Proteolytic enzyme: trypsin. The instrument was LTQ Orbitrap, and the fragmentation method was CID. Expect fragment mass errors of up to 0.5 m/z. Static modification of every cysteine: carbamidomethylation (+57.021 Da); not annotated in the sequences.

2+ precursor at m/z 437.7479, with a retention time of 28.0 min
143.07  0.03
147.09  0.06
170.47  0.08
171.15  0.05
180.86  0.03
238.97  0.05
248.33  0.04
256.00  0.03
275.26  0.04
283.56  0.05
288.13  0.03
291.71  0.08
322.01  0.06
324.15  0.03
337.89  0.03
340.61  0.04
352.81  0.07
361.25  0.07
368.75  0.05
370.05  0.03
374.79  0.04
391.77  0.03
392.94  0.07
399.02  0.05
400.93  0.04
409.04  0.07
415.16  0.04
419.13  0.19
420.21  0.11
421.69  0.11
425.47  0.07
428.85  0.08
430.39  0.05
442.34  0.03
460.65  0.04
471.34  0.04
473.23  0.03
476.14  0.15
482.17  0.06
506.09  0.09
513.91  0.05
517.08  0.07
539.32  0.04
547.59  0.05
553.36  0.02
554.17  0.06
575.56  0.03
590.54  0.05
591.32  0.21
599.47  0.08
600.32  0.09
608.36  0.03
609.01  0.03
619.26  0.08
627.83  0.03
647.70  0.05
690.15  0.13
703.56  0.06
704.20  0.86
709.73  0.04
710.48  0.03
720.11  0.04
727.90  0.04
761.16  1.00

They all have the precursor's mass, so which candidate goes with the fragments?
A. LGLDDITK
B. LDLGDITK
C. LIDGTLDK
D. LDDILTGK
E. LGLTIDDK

Chosen: A (LGLDDITK).

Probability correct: 99%
Assignments:
143.07  a2
147.09  y1
171.15  b2
361.25  y3
399.02  b4
428.85  precursor-H2O++
476.14  y4
591.32  y5
704.20  y6
761.16  y7